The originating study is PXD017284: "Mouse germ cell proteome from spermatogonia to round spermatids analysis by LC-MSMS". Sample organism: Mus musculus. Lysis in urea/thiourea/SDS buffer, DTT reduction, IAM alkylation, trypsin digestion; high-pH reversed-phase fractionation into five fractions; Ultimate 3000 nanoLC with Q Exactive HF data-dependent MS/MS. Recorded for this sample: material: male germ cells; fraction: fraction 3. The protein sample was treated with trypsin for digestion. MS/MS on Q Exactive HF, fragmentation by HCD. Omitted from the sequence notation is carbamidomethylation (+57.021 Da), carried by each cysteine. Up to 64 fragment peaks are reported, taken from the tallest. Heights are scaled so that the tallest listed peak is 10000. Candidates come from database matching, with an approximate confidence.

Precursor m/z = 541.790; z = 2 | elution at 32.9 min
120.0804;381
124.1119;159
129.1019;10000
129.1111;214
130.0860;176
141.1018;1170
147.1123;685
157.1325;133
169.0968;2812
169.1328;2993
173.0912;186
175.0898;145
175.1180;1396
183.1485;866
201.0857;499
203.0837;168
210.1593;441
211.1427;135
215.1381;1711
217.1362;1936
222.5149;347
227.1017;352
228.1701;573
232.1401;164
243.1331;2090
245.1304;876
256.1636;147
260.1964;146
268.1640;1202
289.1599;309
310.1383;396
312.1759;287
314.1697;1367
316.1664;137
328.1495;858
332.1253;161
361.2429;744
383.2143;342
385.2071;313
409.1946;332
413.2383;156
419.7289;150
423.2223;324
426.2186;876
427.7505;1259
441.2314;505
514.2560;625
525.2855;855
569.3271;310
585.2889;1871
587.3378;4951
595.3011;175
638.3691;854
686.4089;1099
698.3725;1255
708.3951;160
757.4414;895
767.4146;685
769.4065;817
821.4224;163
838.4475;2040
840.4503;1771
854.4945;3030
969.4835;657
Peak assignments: 175.1180 [y1], 312.1759 [y2], 383.2143 [y3], 514.2560 [y4], 585.2889 [y5], 698.3725 [y6], 769.4065 [y7], 840.4503 [y8], 969.4835 [y9], 243.1331 [b2], 314.1697 [b3], 385.2071 [b4], 569.3271 [b6], 215.1381 [a2], 256.1636 [int. AAI], 316.1664 [int. IAM]
Top hit: LEAAIAMAHR
How sure: confident
Mods: none | Cleavages seen: 9 of 9 | Species: Mus musculus | Order taken from the database: none
Probably mixed in: KVPAVPETLK/2 at m/z 541.33, with 147.1123 [y1], 228.1701 [b2], 260.1964 [y2], 361.2429 [y3], 587.3378 [y5], 686.4089 [y6], 757.4414 [y7], 854.4945 [y8]